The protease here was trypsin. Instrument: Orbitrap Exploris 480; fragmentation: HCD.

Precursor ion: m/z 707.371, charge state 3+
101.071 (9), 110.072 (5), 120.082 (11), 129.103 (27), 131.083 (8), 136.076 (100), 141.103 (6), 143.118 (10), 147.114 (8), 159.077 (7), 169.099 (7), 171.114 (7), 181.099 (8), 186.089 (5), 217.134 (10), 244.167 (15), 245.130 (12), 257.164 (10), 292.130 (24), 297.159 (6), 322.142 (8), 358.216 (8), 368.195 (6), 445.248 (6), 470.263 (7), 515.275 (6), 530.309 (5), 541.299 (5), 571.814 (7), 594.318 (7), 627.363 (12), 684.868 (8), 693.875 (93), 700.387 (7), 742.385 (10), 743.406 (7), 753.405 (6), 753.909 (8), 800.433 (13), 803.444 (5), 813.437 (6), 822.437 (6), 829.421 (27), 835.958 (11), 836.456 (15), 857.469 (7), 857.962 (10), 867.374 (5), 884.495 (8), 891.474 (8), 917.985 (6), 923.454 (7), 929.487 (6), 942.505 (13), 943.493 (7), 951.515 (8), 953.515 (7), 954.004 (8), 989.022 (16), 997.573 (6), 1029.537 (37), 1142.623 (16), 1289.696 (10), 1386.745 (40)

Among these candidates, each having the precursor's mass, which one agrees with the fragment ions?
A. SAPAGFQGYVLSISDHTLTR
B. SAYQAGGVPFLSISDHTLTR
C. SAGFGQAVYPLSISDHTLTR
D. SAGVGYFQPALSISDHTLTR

B
In terms of matched b and y ions, the counts are 9 for A, 16 for B, 9 for C and 9 for D.

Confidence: 99%
Interpreted peaks: 136.076 imm(Y); 693.875 y12++; 1386.745 y12; 1029.537 y9; 829.421 y7; 292.130 YQ internal; 1142.623 y10; 836.456 y16++ 13C; 942.505 y8; 800.433 y15++; 245.130 PF internal; 627.363 y5; 120.082 imm(F); 835.958 y16++; 742.385 y6; 217.134 PF-CO internal; 1289.696 y11; 101.071 imm(Q); 891.474 y17-NH3++; 358.216 PFL internal; 322.142 b3; 131.083 a2; 684.868 y12-H2O++; 571.814 y10++; 159.077 b2; 743.406 y13++; 515.275 y9++; 445.248 PFLS internal; 186.089 AGG internal; 110.072 imm(H)